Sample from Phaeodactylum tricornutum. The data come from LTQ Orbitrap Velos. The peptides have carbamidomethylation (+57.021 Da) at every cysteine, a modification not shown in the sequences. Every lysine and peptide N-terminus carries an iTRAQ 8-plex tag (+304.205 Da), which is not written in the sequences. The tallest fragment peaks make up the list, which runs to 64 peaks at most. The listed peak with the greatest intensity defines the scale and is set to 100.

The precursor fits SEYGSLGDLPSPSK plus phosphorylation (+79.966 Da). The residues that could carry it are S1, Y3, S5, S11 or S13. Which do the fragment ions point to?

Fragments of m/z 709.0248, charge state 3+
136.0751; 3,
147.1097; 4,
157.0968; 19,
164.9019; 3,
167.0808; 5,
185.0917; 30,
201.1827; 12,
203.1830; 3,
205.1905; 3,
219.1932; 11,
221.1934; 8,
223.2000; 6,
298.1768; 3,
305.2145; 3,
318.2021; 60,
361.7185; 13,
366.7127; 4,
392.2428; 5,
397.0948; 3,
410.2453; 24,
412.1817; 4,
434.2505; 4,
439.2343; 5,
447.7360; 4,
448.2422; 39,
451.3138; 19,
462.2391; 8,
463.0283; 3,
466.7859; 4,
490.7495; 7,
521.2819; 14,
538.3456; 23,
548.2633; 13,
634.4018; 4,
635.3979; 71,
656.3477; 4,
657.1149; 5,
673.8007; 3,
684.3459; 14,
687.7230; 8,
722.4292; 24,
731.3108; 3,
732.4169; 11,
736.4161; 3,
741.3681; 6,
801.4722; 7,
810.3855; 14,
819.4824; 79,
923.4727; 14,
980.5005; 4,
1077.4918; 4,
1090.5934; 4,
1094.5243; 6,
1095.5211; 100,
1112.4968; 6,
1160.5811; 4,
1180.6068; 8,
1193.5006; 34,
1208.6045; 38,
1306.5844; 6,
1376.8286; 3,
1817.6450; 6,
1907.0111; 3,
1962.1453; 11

The observation of b3 at 684.3459 and b4 at 741.3681 is consistent with S5 and inconsistent with Y3. S5 accounts for b2 at 521.2819, b3 at 684.3459 and b4 at 741.3681, which S1 cannot do. The assignment to S5 agrees with y4 at 722.4292, y5 at 819.4824 and b8 at 1193.5006, while the assignment to S11 does not. The residue carrying it is S5: SEYGS[Phospho]LGDLPSPSK.

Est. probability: 0.99
Peak labels: 136.08 is imm(Y); 157.10 is int. PS-28; 167.08 is int. PS-18; 185.09 is int. PS; 298.18 is int. LPS; 305.21 is cleaved tag; 318.20 is y3^2; 361.72 is y4^2; 392.24 is b1; 410.25 is y5^2; 451.31 is y1; 466.79 is y6^2; 521.28 is b2; 538.35 is y2; 635.40 is y3; 656.35 is a3; 684.35 is b3; 722.43 is y4; 741.37 is b4; 801.47 is y5-18; 810.39 is b5-98; 819.48 is y5; 923.47 is b6-98; 980.50 is b7-98; 1095.52 is b8-98; 1193.50 is b8; 1208.60 is b9-98; 1306.58 is b9